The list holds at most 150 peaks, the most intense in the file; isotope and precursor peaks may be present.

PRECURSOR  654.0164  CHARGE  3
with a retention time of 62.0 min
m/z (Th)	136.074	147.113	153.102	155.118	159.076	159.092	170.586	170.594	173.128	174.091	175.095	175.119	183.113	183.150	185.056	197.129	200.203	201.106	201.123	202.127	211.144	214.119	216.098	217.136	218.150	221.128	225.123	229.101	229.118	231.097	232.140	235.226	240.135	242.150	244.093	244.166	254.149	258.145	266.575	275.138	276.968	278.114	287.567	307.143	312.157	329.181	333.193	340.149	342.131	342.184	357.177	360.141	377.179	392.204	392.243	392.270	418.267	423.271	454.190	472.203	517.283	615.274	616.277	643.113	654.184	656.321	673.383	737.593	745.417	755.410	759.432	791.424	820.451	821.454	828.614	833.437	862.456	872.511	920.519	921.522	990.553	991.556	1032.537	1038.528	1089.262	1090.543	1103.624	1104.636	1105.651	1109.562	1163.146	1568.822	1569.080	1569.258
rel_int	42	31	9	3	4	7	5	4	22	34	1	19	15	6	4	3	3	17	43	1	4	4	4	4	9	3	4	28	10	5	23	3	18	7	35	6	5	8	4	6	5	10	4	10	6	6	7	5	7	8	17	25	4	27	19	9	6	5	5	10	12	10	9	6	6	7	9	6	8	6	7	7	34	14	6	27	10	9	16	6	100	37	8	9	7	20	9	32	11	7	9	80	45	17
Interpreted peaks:
- 147.113: y1
- 307.143: y2
- 517.283: y4
- 673.383: y5
- 820.451: y6
- 990.553: y8
- 1103.624: y9
- 258.145: b3
- 240.135: b3-H2O
- 821.454: y6 isotope
- 991.556: y8 isotope
Interpretation: GSLQDIDQLAVFRPIC(cam)K 99%
PTMs: carbamidomethylation on C16; Calculated mass: 1959.0248 Da; Precursor mass error: +1.3 ppm; Explained intensity: 22%; Bonds covered: 8 of 16; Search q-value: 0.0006; Source protein: 2-hydroxyacyl-CoA lyase 2 (A0A3Q0KBV0); Protein's organism: Schistosoma mansoni; Order not shown by the fragments: G1-L3, Q4-Q8, A10-V11, P14-I15

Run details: In terms of species, the sample is from Schistosoma mansoni. Sample conditions: material: esophageal fragment; time: adult, 45 days after mouse infection. Peptides were generated by digestion with trypsin.